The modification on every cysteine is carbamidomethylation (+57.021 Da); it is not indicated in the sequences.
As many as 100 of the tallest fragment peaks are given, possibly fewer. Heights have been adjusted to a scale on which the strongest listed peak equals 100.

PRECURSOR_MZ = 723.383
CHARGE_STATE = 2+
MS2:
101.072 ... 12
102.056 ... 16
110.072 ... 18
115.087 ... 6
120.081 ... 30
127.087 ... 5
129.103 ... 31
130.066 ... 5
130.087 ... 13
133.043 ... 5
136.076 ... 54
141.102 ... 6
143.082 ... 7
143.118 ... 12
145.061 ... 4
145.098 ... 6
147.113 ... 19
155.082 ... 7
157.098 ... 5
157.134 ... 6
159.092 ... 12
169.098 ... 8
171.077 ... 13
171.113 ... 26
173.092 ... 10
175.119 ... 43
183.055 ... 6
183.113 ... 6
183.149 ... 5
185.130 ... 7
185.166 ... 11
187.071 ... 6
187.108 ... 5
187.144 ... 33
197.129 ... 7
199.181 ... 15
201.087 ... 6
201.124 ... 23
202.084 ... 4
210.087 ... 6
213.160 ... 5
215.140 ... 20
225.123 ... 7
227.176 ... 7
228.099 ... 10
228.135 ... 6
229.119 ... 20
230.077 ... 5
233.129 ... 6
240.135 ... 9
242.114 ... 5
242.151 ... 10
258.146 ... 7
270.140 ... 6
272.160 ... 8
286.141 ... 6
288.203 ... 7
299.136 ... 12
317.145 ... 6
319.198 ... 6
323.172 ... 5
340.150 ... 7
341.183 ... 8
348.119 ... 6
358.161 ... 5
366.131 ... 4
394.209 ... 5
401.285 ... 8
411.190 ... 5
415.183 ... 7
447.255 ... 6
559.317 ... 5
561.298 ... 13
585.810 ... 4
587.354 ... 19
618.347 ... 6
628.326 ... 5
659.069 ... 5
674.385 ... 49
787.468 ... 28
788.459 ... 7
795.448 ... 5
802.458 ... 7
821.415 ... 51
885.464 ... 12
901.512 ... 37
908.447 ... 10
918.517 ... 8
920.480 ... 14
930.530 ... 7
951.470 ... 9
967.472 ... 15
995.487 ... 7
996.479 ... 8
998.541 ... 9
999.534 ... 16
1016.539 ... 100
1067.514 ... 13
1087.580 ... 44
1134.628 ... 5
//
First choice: LGSTAN(deam)NLSGELLR
Posterior probability: 0.98
Monoisotopic mass: 1444.7522 Da | Matched intensity: 33% | Bond coverage: 11 of 13 | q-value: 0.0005
Peak labels: y9 at 1016.539, y6 at 674.385, y10 at 1087.580, y1 at 175.119, y8 at 901.512, y7 at 787.468, b2 at 171.113, y5 at 587.354, imm. E at 102.056, a2 at 143.118, b3-H2O at 240.135, b4-H2O at 341.183, y3 at 401.285, y2 at 288.203, b3 at 258.146, internal GSTA at 317.145, y11-H2O 2+ at 585.810

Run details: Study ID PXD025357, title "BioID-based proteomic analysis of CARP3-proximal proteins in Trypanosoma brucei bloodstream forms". The biological source of the sample is Trypanosoma brucei. Experimental condition: material: cells; time: bloodstream form. Digest: trypsin. Acquired on Q Exactive. The peak lists were processed by MaxQuant, which moves fragments of known charge to their 1+ m/z.